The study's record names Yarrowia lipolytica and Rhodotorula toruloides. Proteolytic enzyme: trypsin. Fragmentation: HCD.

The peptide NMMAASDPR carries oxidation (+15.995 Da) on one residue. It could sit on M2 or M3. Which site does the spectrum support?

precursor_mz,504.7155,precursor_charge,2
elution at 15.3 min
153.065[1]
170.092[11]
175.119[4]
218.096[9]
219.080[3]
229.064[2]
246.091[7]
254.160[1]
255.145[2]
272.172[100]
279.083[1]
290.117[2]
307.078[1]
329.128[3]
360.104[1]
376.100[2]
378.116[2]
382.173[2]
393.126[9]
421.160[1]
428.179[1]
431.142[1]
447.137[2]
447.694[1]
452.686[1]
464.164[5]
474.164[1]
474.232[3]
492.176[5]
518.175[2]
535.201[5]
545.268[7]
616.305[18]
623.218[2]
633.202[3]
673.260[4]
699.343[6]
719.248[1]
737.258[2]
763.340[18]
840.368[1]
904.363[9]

The modification is placed on M3, which gives NMM[Oxidation]AASDPR. Checked against b2 at 246.091, y7++ at 382.173 and y7 at 763.340: M3 fits, no fit for M2.

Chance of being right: 0.99
Assignments: y1 at 175.119, y2 at 272.172, y4 at 474.232, y5 at 545.268, y6 at 616.305, y7 at 763.340, y7++ at 382.173, y8++ at 447.694, b2 at 246.091, b3 at 393.126, b4 at 464.164, b5 at 535.201, b7 at 737.258, y2-H2O at 254.160, y2-NH3 at 255.145, y7-CH4SO at 699.343, b2-NH3 at 229.064, b3-CH4SO at 329.128, b3-NH3 at 376.100, b4-NH3 at 447.137, b5-NH3 at 518.175, b7-CH4SO at 673.260, b7-H2O at 719.248, a2 at 218.096, internal-M[Oxidation]A at 219.080, internal-MM[Oxidation] at 279.083, internal-M[Oxidation]AA at 290.117, internal-MM[Oxidation]AA at 421.160